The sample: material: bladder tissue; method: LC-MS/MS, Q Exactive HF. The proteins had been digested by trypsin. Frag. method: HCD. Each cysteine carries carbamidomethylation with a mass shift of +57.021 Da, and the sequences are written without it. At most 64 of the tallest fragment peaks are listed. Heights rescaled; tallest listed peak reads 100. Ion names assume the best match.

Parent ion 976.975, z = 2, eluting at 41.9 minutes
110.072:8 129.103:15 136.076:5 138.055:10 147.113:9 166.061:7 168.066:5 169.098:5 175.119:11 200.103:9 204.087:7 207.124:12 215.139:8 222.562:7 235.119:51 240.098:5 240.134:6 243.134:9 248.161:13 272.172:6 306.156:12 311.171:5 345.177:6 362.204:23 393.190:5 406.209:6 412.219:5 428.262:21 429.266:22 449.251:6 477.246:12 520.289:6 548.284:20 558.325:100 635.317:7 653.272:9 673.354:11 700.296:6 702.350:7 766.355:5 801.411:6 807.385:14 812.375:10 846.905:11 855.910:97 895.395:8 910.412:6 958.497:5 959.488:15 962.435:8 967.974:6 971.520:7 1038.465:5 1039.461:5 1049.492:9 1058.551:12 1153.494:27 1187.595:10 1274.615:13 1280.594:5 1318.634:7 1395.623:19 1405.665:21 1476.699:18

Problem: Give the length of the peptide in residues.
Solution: The peptide has 18 residues.

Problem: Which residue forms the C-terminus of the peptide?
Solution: Lysine, symbol K.

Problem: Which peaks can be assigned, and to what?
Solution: {"558.325": "y5", "855.910": "y16^2", "235.119": "PH internal", "362.204": "y3", "1405.665": "y13", "548.284": "b5", "1395.623": "b13", "1476.699": "y14", "129.103": "y1-H2O", "807.385": "y15^2", "248.161": "y2", "207.124": "PH-CO internal", "1058.551": "y10", "477.246": "b4", "306.156": "PHA internal", "673.354": "y6", "846.905": "y16-H2O^2", "1187.595": "y11", "653.272": "PHASME internal", "243.134": "b2", "147.113": "y1", "895.395": "b8", "215.139": "a2", "110.072": "imm H", "1318.634": "y12", "971.520": "y9", "635.317": "b6", "345.177": "y3-NH3", "449.251": "a4", "520.289": "a5", "801.411": "y7", "967.974": "precursor-H2O^2", "311.171": "PVN internal", "1039.461": "b10", "412.219": "PVNT internal", "766.355": "b7", "393.190": "PHAS internal", "1280.594": "b12"}

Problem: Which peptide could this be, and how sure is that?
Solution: LEPHASMESGLQDPVNTK
Confidence: very high
Other candidates: none found

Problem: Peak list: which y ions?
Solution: y1, y2, y3, y5, y6, y7, y9, y10, y11, y12, y13, y14, y15 and y16.

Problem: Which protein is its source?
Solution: Intermembrane lipid transfer protein VPS13D (VPS13D, Q5THJ4), residues 1857 to 1874.

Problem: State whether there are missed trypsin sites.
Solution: Missed sites: 0.

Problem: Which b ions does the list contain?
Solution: b2, b4, b5, b6, b7, b8, b10, b12 and b13.